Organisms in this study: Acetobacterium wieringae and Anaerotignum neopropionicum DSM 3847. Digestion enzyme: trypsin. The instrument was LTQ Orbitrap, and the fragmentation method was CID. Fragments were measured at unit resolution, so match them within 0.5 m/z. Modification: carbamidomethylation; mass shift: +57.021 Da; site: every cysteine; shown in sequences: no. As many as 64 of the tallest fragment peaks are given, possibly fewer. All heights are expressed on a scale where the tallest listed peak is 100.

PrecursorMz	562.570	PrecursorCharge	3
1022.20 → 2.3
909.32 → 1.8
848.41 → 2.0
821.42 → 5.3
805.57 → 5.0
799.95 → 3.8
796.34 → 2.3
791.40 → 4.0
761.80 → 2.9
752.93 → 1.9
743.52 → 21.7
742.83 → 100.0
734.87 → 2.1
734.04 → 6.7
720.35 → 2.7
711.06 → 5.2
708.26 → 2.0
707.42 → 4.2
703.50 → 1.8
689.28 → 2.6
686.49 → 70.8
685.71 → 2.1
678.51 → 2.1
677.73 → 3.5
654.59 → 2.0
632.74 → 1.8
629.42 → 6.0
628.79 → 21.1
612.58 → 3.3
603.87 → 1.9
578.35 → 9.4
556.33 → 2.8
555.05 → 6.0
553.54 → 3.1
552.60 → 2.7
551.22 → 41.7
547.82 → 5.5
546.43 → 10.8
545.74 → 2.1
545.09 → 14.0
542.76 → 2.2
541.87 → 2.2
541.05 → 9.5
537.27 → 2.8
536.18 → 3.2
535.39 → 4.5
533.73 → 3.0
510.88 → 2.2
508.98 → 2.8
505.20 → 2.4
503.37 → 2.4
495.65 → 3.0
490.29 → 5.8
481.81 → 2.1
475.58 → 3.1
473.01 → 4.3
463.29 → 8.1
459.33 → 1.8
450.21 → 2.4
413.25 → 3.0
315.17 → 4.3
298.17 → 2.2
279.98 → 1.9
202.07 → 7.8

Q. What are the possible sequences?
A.
  SNLDM(ox)CKNEDCGVK (99%)

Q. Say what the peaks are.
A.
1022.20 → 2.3 [n/a]
909.32 → 1.8 [n/a]
848.41 → 2.0 [n/a]
821.42 → 5.3 [y7]
805.57 → 5.0 [n/a]
799.95 → 3.8 [y13 2+]
796.34 → 2.3 [n/a]
791.40 → 4.0 [n/a]
761.80 → 2.9 [n/a]
752.93 → 1.9 [n/a]
743.52 → 21.7 [n/a]
742.83 → 100.0 [y12 2+]
734.87 → 2.1 [n/a]
734.04 → 6.7 [n/a]
720.35 → 2.7 [n/a]
711.06 → 5.2 [n/a]
708.26 → 2.0 [y6 iso1]
707.42 → 4.2 [y6]
703.50 → 1.8 [n/a]
689.28 → 2.6 [n/a]
686.49 → 70.8 [y11 2+]
685.71 → 2.1 [n/a]
678.51 → 2.1 [n/a]
677.73 → 3.5 [n/a]
654.59 → 2.0 [n/a]
632.74 → 1.8 [n/a]
629.42 → 6.0 [n/a]
628.79 → 21.1 [y10 2+]
612.58 → 3.3 [n/a]
603.87 → 1.9 [n/a]
578.35 → 9.4 [y5]
556.33 → 2.8 [n/a]
555.05 → 6.0 [n/a]
553.54 → 3.1 [n/a]
552.60 → 2.7 [n/a]
551.22 → 41.7 [n/a]
547.82 → 5.5 [n/a]
546.43 → 10.8 [y9-H2O 2+ or b9-NH3 2+]
545.74 → 2.1 [n/a]
545.09 → 14.0 [n/a]
542.76 → 2.2 [n/a]
541.87 → 2.2 [n/a]
541.05 → 9.5 [n/a]
537.27 → 2.8 [n/a]
536.18 → 3.2 [n/a]
535.39 → 4.5 [n/a]
533.73 → 3.0 [n/a]
510.88 → 2.2 [n/a]
508.98 → 2.8 [n/a]
505.20 → 2.4 [n/a]
503.37 → 2.4 [n/a]
495.65 → 3.0 [n/a]
490.29 → 5.8 [b8 2+]
481.81 → 2.1 [n/a]
475.58 → 3.1 [n/a]
473.01 → 4.3 [n/a]
463.29 → 8.1 [y4]
459.33 → 1.8 [n/a]
450.21 → 2.4 [n/a]
413.25 → 3.0 [b4-NH3]
315.17 → 4.3 [b3]
298.17 → 2.2 [b3-NH3]
279.98 → 1.9 [n/a]
202.07 → 7.8 [b2]

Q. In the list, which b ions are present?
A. b2, b3 and b8.

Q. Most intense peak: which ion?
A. The identity of the m/z 742.83 peak is y12 2+: the last 12 residues (LDMCKNEDCGVK), charge 2+.

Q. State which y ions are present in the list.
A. y4, y5, y6, y7, y10, y11, y12 and y13.

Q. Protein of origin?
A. HAMP domain-containing protein (FXB42_02110, A0A5D0WW75, Acetobacterium wieringae), residues 259 to 272 (shared; other genes: 2).